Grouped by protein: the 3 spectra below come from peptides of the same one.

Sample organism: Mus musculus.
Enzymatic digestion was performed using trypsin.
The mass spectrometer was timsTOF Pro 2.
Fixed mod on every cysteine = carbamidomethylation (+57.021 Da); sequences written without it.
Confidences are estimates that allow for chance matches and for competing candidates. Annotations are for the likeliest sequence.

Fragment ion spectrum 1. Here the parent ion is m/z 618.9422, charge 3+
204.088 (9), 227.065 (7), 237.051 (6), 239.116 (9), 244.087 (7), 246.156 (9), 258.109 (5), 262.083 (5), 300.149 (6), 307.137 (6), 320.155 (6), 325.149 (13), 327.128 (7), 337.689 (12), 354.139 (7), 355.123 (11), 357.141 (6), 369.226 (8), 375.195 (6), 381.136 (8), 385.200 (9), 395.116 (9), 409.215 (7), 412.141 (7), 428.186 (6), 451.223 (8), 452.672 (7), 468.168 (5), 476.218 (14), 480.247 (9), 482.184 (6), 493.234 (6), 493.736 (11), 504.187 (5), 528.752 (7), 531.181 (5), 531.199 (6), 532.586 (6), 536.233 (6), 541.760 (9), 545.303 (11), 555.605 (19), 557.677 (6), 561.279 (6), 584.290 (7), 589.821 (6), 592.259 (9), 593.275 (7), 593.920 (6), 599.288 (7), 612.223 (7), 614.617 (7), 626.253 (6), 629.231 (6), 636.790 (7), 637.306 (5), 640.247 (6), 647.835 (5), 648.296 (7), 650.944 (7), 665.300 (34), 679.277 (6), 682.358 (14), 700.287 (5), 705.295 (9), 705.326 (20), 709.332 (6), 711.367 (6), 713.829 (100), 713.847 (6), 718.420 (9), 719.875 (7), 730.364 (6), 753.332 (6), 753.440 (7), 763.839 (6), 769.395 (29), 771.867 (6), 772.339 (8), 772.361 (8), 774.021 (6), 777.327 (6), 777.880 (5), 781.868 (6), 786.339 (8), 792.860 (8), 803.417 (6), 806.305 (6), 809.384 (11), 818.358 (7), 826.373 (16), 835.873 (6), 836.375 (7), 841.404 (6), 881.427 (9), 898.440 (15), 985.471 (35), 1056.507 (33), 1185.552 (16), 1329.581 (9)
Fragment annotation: [(246.156, "y2 +AR"), (375.195, "y3 +E"), (545.303, "y5 +GL"), (682.358, "y6 +H"), (769.395, "y7 +S"), (385.200, "y7++"), (898.440, "y8 +E"), (985.471, "y9 +S"), (493.234, "y9++"), (1056.507, "y10 +A"), (528.752, "y10++"), (1185.552, "y11 +E"), (593.275, "y11++"), (636.790, "y12++ +S"), (1329.581, "y13 +G"), (665.300, "y13++"), (713.829, "y14++ +P"), (881.427, "y8-NH3"), (705.326, "y14-NH3++"), (826.373, "y16-H2O++"), (412.141, "b4-NH3"), (354.139, "internal ESH"), (357.141, "internal DPGS")]
Likeliest peptide: GQQDPGSEASESHGLEAR
Confidence: confident

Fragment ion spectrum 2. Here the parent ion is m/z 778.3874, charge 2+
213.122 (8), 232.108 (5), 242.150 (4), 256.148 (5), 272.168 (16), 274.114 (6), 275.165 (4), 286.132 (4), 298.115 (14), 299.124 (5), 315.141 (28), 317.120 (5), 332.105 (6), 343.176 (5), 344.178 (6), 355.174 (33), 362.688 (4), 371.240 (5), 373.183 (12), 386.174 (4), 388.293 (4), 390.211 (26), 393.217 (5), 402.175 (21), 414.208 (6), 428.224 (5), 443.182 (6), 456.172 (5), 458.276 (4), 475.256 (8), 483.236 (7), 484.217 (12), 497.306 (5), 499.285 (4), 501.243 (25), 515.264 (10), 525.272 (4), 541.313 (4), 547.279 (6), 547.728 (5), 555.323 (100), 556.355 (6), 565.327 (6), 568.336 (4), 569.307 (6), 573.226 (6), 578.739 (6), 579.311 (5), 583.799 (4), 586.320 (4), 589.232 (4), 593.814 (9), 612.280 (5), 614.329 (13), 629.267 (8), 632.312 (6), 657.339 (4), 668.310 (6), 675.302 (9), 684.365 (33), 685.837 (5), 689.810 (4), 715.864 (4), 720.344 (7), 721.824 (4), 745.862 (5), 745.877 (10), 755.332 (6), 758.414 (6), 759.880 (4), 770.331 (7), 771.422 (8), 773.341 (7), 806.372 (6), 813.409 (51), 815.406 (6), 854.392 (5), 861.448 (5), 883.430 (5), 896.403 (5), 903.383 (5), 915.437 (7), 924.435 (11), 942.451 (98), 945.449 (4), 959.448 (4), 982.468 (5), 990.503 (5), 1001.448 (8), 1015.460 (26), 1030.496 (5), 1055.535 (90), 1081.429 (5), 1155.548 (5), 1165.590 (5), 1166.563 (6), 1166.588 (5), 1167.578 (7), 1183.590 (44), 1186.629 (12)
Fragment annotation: [(272.168, "y2 +PR"), (371.240, "y3 +V"), (458.276, "y4 +S"), (555.323, "y5 +P"), (684.365, "y6 +E"), (813.409, "y7 +E"), (942.451, "y8 +E"), (1055.535, "y9 +I"), (1183.590, "y10 +Q"), (373.183, "b3 +VSW"), (501.243, "b4 +Q"), (614.329, "b5 +I"), (1001.448, "b8 +EEE"), (924.435, "y8-H2O"), (1165.590, "y10-H2O"), (1166.563, "y10-NH3"), (720.344, "y12-NH3++"), (355.174, "b3-H2O"), (483.236, "b4-H2O"), (484.217, "b4-NH3"), (854.392, "b7-H2O"), (242.150, "internal QI"), (315.141, "internal WQ"), (402.175, "internal SWQ"), (1166.588, "y10-H2O M+1")]
Likeliest peptide: VSWQIEEEPSVPR
Confidence: confident

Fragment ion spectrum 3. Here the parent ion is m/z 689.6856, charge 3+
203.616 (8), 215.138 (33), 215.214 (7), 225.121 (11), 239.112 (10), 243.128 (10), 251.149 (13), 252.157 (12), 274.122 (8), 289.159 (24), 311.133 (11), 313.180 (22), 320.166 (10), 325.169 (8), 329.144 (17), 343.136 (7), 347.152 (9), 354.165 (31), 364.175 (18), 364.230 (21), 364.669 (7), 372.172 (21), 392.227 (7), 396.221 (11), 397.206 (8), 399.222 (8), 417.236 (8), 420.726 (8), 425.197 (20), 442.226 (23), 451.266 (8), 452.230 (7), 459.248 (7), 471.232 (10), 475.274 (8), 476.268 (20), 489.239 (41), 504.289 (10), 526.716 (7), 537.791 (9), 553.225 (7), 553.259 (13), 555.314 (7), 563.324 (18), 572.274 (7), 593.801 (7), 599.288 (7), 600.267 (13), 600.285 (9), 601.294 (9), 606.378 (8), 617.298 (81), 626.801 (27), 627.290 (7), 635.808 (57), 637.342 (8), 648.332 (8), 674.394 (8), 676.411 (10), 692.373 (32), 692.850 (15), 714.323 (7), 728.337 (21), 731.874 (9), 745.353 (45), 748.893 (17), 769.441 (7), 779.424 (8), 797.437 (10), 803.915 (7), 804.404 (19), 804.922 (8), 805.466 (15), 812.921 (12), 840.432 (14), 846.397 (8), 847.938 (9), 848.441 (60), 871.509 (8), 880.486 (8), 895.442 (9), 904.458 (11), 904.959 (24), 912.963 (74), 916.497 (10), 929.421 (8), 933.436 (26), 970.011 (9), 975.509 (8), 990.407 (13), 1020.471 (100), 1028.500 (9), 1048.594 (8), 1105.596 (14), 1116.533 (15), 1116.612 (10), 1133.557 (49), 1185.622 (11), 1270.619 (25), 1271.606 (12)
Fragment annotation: [(289.159, "y2 +NR"), (489.239, "y4 +EA"), (617.298, "y5 +Q"), (745.353, "y6 +Q"), (846.397, "y7 +T"), (933.436, "y8 +S"), (1020.471, "y9 +S"), (1133.557, "y10 +L"), (1270.619, "y11 +H"), (635.808, "y11++"), (748.893, "y13++ +LL"), (812.921, "y14++ +Q"), (848.441, "y15++ +A"), (912.963, "y16++ +E"), (372.172, "b3 +ELE"), (797.437, "b7"), (471.232, "y4-H2O"), (599.288, "y5-H2O"), (600.267, "y5-NH3"), (728.337, "y6-NH3"), (364.175, "y6-H2O++"), (364.669, "y6-NH3++"), (1116.533, "y10-NH3"), (626.801, "y11-H2O++"), (627.290, "y11-NH3++"), (803.915, "y14-H2O++"), (804.404, "y14-NH3++"), (904.458, "y16-NH3++"), (225.121, "b2-H2O"), (354.165, "b3-H2O"), (425.197, "b4-H2O"), (553.259, "b5-H2O"), (779.424, "b7-H2O"), (916.497, "b8-H2O"), (1116.612, "b10-H2O"), (215.138, "a2"), (769.441, "a7"), (251.149, "internal LH"), (311.133, "internal EAQ-H2O"), (329.144, "internal EAQ"), (364.230, "internal LLH"), (442.226, "internal LEAQ"), (451.266, "internal LHLS"), (904.959, "y16-NH3++ M+1")]
Likeliest peptide: ELEAQLLHLSSTQQEANR
Confidence: confident

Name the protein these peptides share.
Ras-related protein Rab-44 (Rab44, Q8CB87).

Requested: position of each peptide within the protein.
ELEAQLLHLSSTQQEANR (275-292), VSWQIEEEPSVPR (331-343), GQQDPGSEASESHGLEAR (645-662).

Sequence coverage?
5% (49 of 973 residues).